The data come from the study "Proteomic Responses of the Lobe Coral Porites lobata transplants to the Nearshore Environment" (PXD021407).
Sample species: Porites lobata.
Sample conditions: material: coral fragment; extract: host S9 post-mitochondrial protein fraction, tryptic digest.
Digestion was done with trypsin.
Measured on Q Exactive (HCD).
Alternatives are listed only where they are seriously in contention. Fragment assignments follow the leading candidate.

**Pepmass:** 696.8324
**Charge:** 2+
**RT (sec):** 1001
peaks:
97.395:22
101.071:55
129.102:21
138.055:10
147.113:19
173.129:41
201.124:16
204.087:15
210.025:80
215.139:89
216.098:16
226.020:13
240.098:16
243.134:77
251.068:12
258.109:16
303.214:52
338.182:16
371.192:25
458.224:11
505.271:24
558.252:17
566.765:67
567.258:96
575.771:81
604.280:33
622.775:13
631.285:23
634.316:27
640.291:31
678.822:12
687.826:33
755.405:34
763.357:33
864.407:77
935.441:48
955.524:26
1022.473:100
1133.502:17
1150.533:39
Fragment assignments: 147.113 y1 +K, 303.214 y2 +R, 505.271 y4 +SD, 634.316 y5 +E, 763.357 y6 +E, 864.407 y7 +T, 935.441 y8 +A, 1022.473 y9 +S, 1150.533 y10 +Q, 575.771 y10^2+, 640.291 y11^2+ +E, 243.134 b2 +LE, 371.192 b3 +Q, 458.224 b4 +S, 129.102 y1-H2O, 1133.502 y10-NH3, 566.765 y10-H2O^2+, 567.258 y10-NH3^2+, 631.285 y11-H2O^2+, 215.139 a2, 687.826 precursor-H2O^2+, 216.098 QS internal, 240.098 EQ-H2O internal, 258.109 EQ internal, 101.071 imm. Q
Top hit: LEQSATEESDRK
Certainty: 99%
Modifications: none; Chemical formula: C55H93N17O25; Monoisotopic mass: 1391.6529 Da; Precursor mass error: -1.9 ppm; Bond coverage: 10 of 11; Measured neutral mass: 1391.650 Da; Residues whose order the peaks leave open: S9-D10